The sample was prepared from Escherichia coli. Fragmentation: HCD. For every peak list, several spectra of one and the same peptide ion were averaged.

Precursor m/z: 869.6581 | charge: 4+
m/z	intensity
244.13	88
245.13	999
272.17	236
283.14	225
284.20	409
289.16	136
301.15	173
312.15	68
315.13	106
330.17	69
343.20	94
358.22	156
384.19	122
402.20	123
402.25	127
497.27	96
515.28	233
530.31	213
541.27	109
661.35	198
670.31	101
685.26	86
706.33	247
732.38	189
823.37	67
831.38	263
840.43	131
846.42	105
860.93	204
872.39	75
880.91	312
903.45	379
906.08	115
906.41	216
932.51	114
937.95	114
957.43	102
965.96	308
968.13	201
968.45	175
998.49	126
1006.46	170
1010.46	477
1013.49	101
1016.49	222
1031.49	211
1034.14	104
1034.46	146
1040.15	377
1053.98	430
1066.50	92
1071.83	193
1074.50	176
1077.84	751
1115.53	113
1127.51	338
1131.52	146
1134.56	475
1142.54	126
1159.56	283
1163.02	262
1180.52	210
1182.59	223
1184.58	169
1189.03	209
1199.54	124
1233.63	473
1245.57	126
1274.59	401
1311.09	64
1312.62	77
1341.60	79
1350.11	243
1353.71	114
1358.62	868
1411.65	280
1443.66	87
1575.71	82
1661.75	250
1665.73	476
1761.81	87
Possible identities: {"MILTDGKPEIDDDTGLVSYHDQ(deam)QGNAMQINR": "confident"}
PTMs: deamidation on Q22 | Monoisotopic mass: 3474.6031 Da | Cleavages seen: 19 of 30 | From protein: Uncharacterized lipoprotein YgdR (ygdR, P65294) | Residues whose order the peaks leave open: G6-K7, P8-D12, T14-G15, V17-S18, Y19-Q22, N30-R31
Marked peaks:
mz,ion
289.16,y2 +NR
402.25,y3 +I
530.31,y4 +Q
661.35,y5 +M
732.38,y6 +A
846.42,y7 +N
903.45,y8 +G
1031.49,y9 +Q
1575.71,y13
1761.81,y15 +VS
937.95,y16++ +L
1074.50,y19++ +DTG
906.41,y24+++
968.13,y26+++ +GK
1006.46,y27+++ +D
1040.15,y28+++ +T
1077.84,y29+++ +L
1115.53,y30+++ +I
245.13,b2 +MI
358.22,b3 +L
1443.66,b13
823.37,y14-NH3++
872.39,y15-H2O++
957.43,y17-H2O++
1180.52,y21-H2O++
1350.11,y24-H2O++
541.27,b10-NH3++
301.15,DGK internal
312.15,LTD-H2O internal
315.13,Q(deam)QG internal
330.17,LTD internal
402.20,TDGK internal
685.26,PEIDDD internal
968.45,y26+++ M+1